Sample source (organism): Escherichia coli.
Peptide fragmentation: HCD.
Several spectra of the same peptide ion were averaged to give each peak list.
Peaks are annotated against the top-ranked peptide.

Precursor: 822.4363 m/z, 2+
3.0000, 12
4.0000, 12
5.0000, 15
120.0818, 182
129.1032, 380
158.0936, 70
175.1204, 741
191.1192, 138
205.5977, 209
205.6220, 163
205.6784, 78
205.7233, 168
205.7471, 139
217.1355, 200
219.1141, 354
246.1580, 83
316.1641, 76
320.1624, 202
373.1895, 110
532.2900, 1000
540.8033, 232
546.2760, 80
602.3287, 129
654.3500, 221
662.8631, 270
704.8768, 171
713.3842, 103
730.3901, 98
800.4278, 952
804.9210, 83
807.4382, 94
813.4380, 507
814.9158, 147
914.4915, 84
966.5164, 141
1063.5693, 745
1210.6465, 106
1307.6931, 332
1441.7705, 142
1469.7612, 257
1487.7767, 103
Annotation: 175.12: y1 +R, 246.16: y2 +A, 602.33: y6, 730.39: y7 +Q, 540.80: y10 2+ +PPR, 662.86: y12 2+ +PF, 713.38: y13 2+ +T, 219.11: b2 +AF, 320.16: b3 +T, 914.49: b8, 1469.76: b14, 158.09: y1-NH3, 316.16: y3-NH3, 966.52: y9-NH3, 1063.57: y10-NH3, 532.29: y10-NH3 2+, 1210.65: y11-NH3, 1307.69: y12-NH3, 654.35: y12-NH3 2+, 704.88: y13-NH3 2+, 546.28: b5-H2O, 191.12: a2, 1441.77: a14, 813.44: precursor-H2O 2+, 120.08: F immonium
Top candidate: AFTPFPPRQPTASAR, probability 0.99
Modified residues: none
Calculated mass: 1642.8580 Da
Explained intensity: 69%
Bond coverage: 7 of 14
Protein's organism: Escherichia coli